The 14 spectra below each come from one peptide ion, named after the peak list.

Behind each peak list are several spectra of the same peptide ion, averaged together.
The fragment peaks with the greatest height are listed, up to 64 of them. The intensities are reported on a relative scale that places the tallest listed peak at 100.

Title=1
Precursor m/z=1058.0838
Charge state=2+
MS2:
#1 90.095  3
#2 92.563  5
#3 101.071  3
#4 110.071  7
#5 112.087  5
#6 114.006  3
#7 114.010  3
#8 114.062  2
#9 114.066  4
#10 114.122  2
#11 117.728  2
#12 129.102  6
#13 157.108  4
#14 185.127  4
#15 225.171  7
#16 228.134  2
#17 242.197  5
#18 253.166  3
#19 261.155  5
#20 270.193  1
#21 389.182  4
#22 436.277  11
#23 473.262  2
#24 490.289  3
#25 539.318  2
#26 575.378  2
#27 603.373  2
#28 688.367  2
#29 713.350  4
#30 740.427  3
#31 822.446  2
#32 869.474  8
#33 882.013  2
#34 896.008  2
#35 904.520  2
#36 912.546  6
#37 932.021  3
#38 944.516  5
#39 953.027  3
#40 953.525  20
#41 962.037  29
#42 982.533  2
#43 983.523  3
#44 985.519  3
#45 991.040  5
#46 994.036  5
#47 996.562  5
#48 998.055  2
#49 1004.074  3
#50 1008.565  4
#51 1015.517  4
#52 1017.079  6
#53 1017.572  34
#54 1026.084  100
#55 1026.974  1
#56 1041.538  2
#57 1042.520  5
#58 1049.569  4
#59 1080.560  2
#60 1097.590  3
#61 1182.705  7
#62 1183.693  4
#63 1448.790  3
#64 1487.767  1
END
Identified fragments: {"110.071": "imm H", "112.087": "imm R-NH3", "129.102": "y1-H2O+", "242.197": "a2+", "253.166": "b2-NH3+", "261.155": "y2+", "270.193": "b2+", "490.289": "b4-CH4SO+", "603.373": "b5-CH4SO+", "740.427": "b6-CH4SO+", "869.474": "b7-CH4SO+", "912.546": "y9+", "983.523": "b8-CH4SO+", "1026.084": "parent-CH4SO++", "1049.569": "parent-NH3++", "1182.705": "y11+", "1183.693": "y11+ iso1", "1448.790": "y13+"}
Peptide: RLM[+15.9949]HIHENRPGVLTALNK - fairly high
Share of listed intensity explained: 44%; Backbone bonds with an ion: 5 of 17; Protein's organism: Escherichia coli

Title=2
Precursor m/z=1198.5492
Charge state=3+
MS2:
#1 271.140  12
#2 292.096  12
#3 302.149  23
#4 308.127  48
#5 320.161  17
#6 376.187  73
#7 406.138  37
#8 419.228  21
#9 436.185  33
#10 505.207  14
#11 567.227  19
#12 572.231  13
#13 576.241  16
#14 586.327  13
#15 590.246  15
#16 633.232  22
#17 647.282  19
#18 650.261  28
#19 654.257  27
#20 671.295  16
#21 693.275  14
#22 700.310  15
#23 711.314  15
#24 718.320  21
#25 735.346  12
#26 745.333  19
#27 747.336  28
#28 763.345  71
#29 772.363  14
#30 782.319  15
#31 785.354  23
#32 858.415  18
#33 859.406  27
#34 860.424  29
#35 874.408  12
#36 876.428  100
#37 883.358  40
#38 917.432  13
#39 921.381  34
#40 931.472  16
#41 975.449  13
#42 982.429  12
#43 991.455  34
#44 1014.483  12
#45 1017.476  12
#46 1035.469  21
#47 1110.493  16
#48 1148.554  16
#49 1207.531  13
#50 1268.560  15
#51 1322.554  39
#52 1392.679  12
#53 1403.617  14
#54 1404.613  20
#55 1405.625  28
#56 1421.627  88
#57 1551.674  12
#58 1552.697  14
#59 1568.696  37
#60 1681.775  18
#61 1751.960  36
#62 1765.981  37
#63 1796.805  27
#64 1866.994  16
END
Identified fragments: {"271.140": "int QAA", "292.096": "b3+", "308.127": "y3+", "376.187": "int FID", "406.138": "b4+", "436.185": "y4+", "567.227": "y5+", "586.327": "int PFLLD", "633.232": "b6-NH3+", "650.261": "b6+", "654.257": "y6+", "718.320": "y7-CH4SO+", "735.346": "a7+", "745.333": "b7-H2O+", "763.345": "b7+", "782.319": "y7+", "858.415": "b8-H2O+", "859.406": "b8-NH3+", "876.428": "b8+", "883.358": "y8+", "982.429": "y9+", "991.455": "b9+", "1014.483": "b10-CH4SO+", "1110.493": "y11+", "1207.531": "b11+", "1268.560": "y13+", "1322.554": "b12+", "1403.617": "b13-H2O+", "1404.613": "b13-H2O+ iso1", "1405.625": "b13-H2O+ iso2", "1421.627": "b13+", "1551.674": "b14-NH3+", "1552.697": "b14-NH3+ iso1", "1568.696": "b14+", "1681.775": "b15+", "1796.805": "b16+"}
Peptide: SGM[+15.9949]NPFLLDSEDVFIDLLTDSGTGAVTQSMQAAM[+15.9949] - fairly high or SGM[+15.9949]NPFLLDSEDVFIDLLTDSGTGAVTQSM[+15.9949]QAAM - very low
The peaks do not settle the modification site.
Share of listed intensity explained: 66%; Backbone bonds with an ion: 21 of 33; Protein's organism: Escherichia coli

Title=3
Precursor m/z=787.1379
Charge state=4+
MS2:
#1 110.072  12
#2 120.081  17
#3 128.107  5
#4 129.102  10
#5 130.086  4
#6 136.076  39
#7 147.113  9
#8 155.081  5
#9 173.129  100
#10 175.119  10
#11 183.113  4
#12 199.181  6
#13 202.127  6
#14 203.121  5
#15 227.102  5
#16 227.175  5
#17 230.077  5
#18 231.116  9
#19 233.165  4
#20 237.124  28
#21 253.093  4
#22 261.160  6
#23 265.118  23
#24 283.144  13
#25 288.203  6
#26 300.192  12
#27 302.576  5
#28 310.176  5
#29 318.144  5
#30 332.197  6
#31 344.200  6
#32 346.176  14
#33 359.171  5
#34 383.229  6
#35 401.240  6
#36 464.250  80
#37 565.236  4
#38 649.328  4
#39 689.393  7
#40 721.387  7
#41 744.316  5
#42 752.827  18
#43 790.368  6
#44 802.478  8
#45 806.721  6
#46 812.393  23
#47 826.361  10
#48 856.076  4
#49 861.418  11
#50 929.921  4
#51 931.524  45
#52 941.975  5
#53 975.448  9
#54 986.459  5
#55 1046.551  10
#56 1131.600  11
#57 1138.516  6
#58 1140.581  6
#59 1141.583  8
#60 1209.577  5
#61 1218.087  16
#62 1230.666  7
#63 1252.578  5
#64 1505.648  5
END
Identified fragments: {"110.072": "imm H", "120.081": "imm F", "129.102": "y1-H2O+", "130.086": "y1-NH3+", "136.076": "imm Y", "147.113": "y1+", "155.081": "int PG", "173.129": "a2+", "183.113": "b2-H2O+", "227.102": "int PE", "230.077": "int DN", "237.124": "int TY-CO", "253.093": "int HD", "265.118": "int TY", "300.192": "b3+", "310.176": "y2+", "318.144": "int PGY", "346.176": "int MLT", "383.229": "b4-H2O+", "401.240": "b4+", "464.250": "y4+", "565.236": "int PESNH", "649.328": "y12++", "721.387": "y7+", "812.393": "y22+++", "861.418": "y23+++", "931.524": "y9+", "1046.551": "y10+", "1209.577": "y22-NH3++", "1218.087": "y22++"}
Peptide: SLVTYFPESNHMLTLDNHDPLSGIPGYK - fairly high
Share of listed intensity explained: 69%; Backbone bonds with an ion: 11 of 27; Protein's organism: Escherichia coli

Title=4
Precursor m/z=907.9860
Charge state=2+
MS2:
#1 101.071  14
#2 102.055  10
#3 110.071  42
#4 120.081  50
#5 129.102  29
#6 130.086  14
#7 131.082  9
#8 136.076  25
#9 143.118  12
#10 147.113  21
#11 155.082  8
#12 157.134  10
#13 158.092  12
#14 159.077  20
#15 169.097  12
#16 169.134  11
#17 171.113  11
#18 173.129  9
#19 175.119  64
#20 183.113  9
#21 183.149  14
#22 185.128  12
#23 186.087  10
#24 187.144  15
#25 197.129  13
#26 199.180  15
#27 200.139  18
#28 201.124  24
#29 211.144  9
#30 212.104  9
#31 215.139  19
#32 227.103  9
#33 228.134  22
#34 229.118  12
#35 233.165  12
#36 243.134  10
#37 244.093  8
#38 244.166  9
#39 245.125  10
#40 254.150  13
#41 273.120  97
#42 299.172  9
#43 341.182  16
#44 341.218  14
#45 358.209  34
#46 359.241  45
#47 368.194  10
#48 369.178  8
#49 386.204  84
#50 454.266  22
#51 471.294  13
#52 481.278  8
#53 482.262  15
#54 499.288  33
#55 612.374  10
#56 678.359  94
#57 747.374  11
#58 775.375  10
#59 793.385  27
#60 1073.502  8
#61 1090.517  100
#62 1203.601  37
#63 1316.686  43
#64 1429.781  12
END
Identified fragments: {"102.055": "imm E", "120.081": "imm F", "131.082": "a2+", "157.134": "int AL-CO", "158.092": "y1-NH3+", "159.077": "b2+", "169.097": "int PA", "175.119": "y1+", "183.149": "int LP-CO", "185.128": "int AL", "186.087": "int AN", "200.139": "int NL-CO", "211.144": "int LP", "228.134": "int NL", "245.125": "a3+", "273.120": "b3+", "299.172": "int ANL", "341.218": "int NLI", "358.209": "a4+", "359.241": "y3+", "368.194": "b4-H2O+", "369.178": "b4-NH3+", "386.204": "b4+", "471.294": "a5+", "481.278": "b5-H2O+", "482.262": "b5-NH3+", "499.288": "b5+", "612.374": "b6+", "678.359": "y6+", "775.375": "y7-H2O+", "793.385": "y7+", "1090.517": "y10+", "1203.601": "y11+", "1316.686": "y12+", "1429.781": "y13+"}
Peptide: SANLIILPAEN[+0.9840]GFDALR - high
Share of listed intensity explained: 70%; Backbone bonds with an ion: 10 of 16; Protein's organism: Escherichia coli

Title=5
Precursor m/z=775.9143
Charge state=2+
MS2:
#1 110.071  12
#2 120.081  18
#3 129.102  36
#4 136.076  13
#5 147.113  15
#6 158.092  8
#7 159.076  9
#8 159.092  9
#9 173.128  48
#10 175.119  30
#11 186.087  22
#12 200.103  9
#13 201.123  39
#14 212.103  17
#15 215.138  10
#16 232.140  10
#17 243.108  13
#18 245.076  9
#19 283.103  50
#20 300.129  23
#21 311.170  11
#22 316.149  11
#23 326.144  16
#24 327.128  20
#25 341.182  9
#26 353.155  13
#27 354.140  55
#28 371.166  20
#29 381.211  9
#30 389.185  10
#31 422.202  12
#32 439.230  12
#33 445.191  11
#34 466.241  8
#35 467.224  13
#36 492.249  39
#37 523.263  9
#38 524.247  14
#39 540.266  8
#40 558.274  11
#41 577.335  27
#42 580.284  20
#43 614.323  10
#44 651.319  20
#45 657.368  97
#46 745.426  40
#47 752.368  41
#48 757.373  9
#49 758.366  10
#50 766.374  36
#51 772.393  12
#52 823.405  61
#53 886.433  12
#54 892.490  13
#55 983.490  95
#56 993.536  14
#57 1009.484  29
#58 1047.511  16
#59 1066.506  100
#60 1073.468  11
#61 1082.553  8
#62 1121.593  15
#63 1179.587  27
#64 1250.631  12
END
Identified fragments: {"120.081": "imm F", "129.102": "y1-H2O+", "136.076": "imm Y", "147.113": "y1+", "173.128": "a2+", "186.087": "int GAG", "200.103": "int AGA", "201.123": "b2+", "341.182": "b4-H2O+", "381.211": "y3+", "577.335": "y5+", "745.426": "y7+", "892.490": "y8+", "993.536": "y9+", "1121.593": "y11+"}
Peptide: SLTGAGATFPAPVYAK - high
Share of listed intensity explained: 23%; Backbone bonds with an ion: 8 of 15; Protein's organism: Escherichia coli

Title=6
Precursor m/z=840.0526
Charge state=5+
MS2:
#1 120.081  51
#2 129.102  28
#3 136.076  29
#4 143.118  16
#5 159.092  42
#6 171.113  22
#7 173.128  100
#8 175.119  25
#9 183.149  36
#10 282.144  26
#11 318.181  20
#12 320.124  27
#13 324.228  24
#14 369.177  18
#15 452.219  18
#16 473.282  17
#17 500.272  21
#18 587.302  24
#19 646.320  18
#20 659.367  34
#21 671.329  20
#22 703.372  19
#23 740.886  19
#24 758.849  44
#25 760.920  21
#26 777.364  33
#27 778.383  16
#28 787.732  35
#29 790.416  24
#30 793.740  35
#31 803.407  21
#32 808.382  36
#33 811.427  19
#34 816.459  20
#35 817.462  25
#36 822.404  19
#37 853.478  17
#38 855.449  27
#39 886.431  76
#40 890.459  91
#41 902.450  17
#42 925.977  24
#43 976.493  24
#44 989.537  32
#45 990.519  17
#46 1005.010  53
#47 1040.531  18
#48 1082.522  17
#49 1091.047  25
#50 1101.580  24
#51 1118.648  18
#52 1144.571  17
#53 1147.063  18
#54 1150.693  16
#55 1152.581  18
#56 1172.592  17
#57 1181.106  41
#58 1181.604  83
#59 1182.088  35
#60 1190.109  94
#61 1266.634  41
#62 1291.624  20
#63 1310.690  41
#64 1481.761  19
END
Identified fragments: {"136.076": "imm Y", "143.118": "int GL-CO", "171.113": "int GL", "173.128": "a2+", "175.119": "y1+", "324.228": "int PIL", "369.177": "b4-H2O+", "500.272": "b5+", "587.302": "b6+", "740.886": "y12++", "760.920": "b15++", "777.364": "y6+", "790.416": "y13++", "793.740": "y22+++", "817.462": "b16++", "890.459": "y7+", "925.977": "y16++", "976.493": "y17++", "989.537": "y8+", "1005.010": "y18++", "1040.531": "y19++", "1091.047": "y20++", "1152.581": "y9+", "1181.106": "y22-H2O++", "1181.604": "y22-NH3++", "1182.088": "y22-NH3++ iso1", "1190.109": "y22++", "1266.634": "y10+", "1310.690": "b13+"}
Peptide: SLEGLSPTNKPSVPILAIPTTAGTAAEVTINYVITDEEKR - fairly high
Share of listed intensity explained: 54%; Backbone bonds with an ion: 19 of 39; Protein's organism: Escherichia coli

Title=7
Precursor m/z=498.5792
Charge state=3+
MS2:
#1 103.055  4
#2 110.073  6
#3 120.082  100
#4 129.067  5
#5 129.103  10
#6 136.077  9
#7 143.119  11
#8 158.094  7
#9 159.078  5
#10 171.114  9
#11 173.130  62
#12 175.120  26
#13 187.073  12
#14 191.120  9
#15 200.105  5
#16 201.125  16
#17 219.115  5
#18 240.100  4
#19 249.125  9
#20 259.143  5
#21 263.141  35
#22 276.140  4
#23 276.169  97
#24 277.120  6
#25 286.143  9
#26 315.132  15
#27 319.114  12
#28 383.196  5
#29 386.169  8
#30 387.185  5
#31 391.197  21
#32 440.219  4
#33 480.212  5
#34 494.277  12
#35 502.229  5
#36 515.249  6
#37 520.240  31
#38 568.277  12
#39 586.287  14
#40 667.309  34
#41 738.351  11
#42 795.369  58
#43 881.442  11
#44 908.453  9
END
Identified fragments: {"120.082": "imm F", "129.067": "int GA", "143.119": "int LG-CO", "158.094": "y1-NH3+", "159.078": "int GE-CO", "171.114": "int LG", "173.130": "a2+", "175.120": "y1+", "187.073": "int GE", "191.120": "int AF-CO", "200.105": "int QA", "201.125": "b2+", "219.115": "int AF", "249.125": "int FE-CO", "259.143": "y2-NH3+", "276.140": "int GAF", "276.169": "y2+", "277.120": "int FE", "315.132": "int GEQ", "386.169": "int GEQA", "391.197": "y3+", "502.229": "y4-H2O+", "515.249": "b5+", "520.240": "y4+", "568.277": "b6-H2O+", "586.287": "b6+", "667.309": "y5+", "738.351": "y6+", "795.369": "y7+", "908.453": "y8+"}
Peptide: SLGEQALGAFEDTR - high
Share of listed intensity explained: 83%; Backbone bonds with an ion: 10 of 13; Protein's organism: Escherichia coli

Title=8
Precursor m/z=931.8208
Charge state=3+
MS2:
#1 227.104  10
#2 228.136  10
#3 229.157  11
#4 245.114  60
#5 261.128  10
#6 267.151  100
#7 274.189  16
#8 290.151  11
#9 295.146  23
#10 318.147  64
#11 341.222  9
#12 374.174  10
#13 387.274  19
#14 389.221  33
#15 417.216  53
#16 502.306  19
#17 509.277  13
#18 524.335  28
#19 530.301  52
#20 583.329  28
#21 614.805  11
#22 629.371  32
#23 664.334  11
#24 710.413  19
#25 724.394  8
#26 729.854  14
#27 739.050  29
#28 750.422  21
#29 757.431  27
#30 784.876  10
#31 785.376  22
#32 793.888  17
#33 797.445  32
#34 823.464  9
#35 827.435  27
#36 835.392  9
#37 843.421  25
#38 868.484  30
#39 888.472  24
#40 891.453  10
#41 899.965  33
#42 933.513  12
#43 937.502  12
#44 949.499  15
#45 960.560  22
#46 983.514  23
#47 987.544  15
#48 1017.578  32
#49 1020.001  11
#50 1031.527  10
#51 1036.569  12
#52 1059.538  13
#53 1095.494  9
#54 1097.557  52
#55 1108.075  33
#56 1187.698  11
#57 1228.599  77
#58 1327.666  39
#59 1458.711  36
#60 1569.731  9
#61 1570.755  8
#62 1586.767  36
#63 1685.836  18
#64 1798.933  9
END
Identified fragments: {"228.136": "int VQ", "267.151": "int FF-CO", "274.189": "y2+", "295.146": "int FF", "318.147": "int PGY", "341.222": "int LVQ", "387.274": "y3+", "417.216": "int PGYV", "524.335": "y4+", "530.301": "int PGYVL", "614.805": "y10++", "629.371": "int PGYVLV", "664.334": "y11++", "710.413": "y5+", "729.854": "y12++", "784.876": "y13-H2O++", "785.376": "y13-NH3++", "793.888": "y13++", "797.445": "y6+", "843.421": "y14++", "868.484": "y7+", "891.453": "y15-NH3++", "899.965": "y15++", "949.499": "y16++", "983.514": "y8+", "1059.538": "y18++", "1097.557": "y9+", "1108.075": "y19++", "1228.599": "y10+", "1327.666": "y11+", "1458.711": "y12+", "1569.731": "y13-NH3+", "1570.755": "y13-NH3+ iso1", "1586.767": "y13+", "1685.836": "y14+", "1798.933": "y15+"}
Peptide: RKFFPGYVLVQMVMNDASWHLVR - high
Share of listed intensity explained: 67%; Backbone bonds with an ion: 17 of 22; Protein's organism: Escherichia coli

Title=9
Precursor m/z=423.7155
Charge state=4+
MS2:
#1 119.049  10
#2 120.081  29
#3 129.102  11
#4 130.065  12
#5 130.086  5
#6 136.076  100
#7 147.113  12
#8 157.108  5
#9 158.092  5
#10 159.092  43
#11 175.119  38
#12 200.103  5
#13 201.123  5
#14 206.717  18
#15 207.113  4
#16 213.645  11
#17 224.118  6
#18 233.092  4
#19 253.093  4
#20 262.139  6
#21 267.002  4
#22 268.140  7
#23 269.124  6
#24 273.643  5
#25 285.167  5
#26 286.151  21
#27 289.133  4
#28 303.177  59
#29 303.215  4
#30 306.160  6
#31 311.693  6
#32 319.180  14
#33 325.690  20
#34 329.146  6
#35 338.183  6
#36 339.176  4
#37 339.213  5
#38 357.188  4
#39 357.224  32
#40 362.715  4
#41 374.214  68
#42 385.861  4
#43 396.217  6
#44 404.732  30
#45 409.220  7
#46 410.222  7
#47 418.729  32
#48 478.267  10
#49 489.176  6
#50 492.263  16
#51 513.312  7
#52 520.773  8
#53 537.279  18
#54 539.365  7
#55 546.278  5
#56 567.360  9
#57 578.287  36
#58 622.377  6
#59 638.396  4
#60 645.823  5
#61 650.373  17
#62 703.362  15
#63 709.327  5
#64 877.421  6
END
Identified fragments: {"120.081": "imm F", "136.076": "imm Y", "157.108": "y1-H2O+", "158.092": "y1-NH3+", "159.092": "imm W", "175.119": "y1+", "200.103": "int AQ", "285.167": "y2-H2O+", "286.151": "y2-NH3+", "303.177": "y2+", "325.690": "b5++", "357.188": "y3-NH3+", "374.214": "y3+", "385.861": "b9+++", "418.729": "b6++", "492.263": "b7++", "513.312": "b4+", "520.773": "b8++", "537.279": "y4+", "578.287": "b9++", "622.377": "a5+", "650.373": "b5+", "709.327": "y6+"}
Peptide: RKVEHWFGDYAQR - high
Share of listed intensity explained: 62%; Backbone bonds with an ion: 9 of 12; Protein's organism: Escherichia coli

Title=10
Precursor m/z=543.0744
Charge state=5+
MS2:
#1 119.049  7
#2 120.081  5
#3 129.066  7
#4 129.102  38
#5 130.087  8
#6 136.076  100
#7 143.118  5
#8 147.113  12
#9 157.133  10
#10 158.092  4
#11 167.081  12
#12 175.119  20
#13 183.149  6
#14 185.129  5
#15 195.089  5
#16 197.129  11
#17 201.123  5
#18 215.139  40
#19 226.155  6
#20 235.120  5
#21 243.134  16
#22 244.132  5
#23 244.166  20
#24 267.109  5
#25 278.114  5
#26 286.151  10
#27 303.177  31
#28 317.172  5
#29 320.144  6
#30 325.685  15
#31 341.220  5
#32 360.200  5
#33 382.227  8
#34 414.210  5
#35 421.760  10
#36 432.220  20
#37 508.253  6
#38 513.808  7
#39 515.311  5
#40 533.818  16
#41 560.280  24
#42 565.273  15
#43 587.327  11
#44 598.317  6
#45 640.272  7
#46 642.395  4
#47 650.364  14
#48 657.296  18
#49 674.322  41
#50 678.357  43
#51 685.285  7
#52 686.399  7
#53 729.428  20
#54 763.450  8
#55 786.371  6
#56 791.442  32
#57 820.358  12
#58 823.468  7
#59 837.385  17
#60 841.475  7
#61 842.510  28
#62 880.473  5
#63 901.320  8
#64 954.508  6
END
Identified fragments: {"136.076": "imm Y", "158.092": "y1-NH3+", "175.119": "y1+", "286.151": "y2-NH3+", "303.177": "y2+", "414.210": "y3-H2O+", "432.220": "y3+", "560.280": "y4+", "657.296": "y5-NH3+", "674.322": "y5+", "820.358": "y6-NH3+", "837.385": "y6+"}
Peptide: RPEGTAGC[+57.0215]VRAGIEHGLLYNQEQR - fairly high
Share of listed intensity explained: 35%; Backbone bonds with an ion: 6 of 23; Protein's organism: Escherichia coli

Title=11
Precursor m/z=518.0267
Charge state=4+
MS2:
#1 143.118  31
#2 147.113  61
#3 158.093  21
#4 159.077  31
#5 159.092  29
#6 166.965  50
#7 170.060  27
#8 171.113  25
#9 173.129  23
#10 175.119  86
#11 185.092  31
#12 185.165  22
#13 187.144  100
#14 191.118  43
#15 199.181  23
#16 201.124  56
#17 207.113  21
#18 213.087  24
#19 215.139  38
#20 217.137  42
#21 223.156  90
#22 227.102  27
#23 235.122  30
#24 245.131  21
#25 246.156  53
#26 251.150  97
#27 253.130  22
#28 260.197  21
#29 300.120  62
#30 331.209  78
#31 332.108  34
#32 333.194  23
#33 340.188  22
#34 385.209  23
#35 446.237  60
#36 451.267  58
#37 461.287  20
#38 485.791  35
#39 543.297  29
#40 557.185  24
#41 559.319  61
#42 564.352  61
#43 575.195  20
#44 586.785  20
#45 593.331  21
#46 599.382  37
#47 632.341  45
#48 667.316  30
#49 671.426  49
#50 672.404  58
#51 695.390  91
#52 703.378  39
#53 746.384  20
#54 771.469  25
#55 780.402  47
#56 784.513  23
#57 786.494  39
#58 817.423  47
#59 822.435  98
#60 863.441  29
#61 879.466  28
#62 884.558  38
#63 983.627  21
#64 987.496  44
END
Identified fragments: {"158.093": "y1-NH3+", "175.119": "y1+", "185.092": "b2+", "300.120": "b3+", "451.267": "y3+", "564.352": "y4+", "695.390": "y5+", "703.378": "y12-NH3++"}
Peptide: SPDIPHKSEVQGVMLYLR - fairly high
Share of listed intensity explained: 17%; Backbone bonds with an ion: 6 of 17; Protein's organism: Escherichia coli

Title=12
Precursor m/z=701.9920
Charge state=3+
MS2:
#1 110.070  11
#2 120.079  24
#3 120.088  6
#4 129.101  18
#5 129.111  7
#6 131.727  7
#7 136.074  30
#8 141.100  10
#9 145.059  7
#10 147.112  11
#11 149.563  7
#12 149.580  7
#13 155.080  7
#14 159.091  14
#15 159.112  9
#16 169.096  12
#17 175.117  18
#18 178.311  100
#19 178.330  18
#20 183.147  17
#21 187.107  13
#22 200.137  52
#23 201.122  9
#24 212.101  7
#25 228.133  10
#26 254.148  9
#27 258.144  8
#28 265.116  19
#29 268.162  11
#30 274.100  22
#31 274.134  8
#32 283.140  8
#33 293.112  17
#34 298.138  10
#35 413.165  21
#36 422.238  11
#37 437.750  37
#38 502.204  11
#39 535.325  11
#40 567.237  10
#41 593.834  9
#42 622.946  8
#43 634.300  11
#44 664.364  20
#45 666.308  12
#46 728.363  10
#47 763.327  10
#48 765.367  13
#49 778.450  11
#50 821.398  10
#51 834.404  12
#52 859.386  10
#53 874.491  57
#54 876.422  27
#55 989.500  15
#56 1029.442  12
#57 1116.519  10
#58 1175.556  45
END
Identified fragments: {"120.079": "imm F", "129.101": "y1-H2O+", "136.074": "imm Y", "145.059": "b2+", "147.112": "y1+", "258.144": "y2-NH3+", "268.162": "y4++", "274.100": "b3+", "422.238": "y3+", "437.750": "y7++", "502.204": "b5+", "535.325": "y4+", "664.364": "y5+", "859.386": "y14++", "874.491": "y7+"}
Peptide: SGEIDMTYN[+0.9840]SMPIELFQK - high
Share of listed intensity explained: 30%; Backbone bonds with an ion: 9 of 17

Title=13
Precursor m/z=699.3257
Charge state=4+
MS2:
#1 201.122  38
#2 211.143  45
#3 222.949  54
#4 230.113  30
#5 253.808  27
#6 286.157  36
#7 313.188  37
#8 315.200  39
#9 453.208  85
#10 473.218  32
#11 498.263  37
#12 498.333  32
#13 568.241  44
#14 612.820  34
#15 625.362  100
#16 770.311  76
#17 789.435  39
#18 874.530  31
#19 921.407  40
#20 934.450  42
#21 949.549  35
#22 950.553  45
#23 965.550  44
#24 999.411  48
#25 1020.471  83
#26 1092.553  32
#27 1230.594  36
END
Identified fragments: {"453.208": "y3+", "568.241": "y4+", "770.311": "y6+", "921.407": "b8+", "999.411": "y8+", "1020.471": "b9+", "1230.594": "b11+"}
Peptide: SENAYRAEVPLYASMLTQAMDYDR - fairly high
Share of listed intensity explained: 34%; Backbone bonds with an ion: 7 of 23; Protein's organism: Escherichia coli

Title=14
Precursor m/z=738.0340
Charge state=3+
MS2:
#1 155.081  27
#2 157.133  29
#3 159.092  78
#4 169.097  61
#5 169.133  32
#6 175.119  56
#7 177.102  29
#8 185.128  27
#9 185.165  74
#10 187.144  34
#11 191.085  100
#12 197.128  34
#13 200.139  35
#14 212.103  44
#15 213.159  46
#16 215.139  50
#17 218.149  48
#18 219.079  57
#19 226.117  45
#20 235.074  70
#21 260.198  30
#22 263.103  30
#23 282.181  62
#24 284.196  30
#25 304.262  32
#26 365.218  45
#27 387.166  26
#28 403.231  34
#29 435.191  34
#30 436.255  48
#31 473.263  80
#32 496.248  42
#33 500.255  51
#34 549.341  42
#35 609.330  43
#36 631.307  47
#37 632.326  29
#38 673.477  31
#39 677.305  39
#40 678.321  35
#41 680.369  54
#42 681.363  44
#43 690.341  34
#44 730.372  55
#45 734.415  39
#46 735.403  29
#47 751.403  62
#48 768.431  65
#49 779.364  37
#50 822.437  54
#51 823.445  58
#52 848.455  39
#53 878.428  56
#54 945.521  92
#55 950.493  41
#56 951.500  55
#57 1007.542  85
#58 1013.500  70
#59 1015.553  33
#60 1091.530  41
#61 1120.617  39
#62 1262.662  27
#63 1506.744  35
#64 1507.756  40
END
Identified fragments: {"187.144": "y3++", "235.074": "b2+", "260.198": "y2+", "435.191": "b4+", "609.330": "y11-H2O++", "631.307": "b6+", "730.372": "b7+", "1007.542": "y9+", "1120.617": "y10+"}
Peptide: SM[+15.9949]ISPVVC[+57.0215]SN[+0.9840]IDDFSGLIIK - fairly high
Share of listed intensity explained: 15%; Backbone bonds with an ion: 8 of 19; Protein's organism: Escherichia coli

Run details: This one is from Escherichia coli. The experiment used HCD for fragmentation.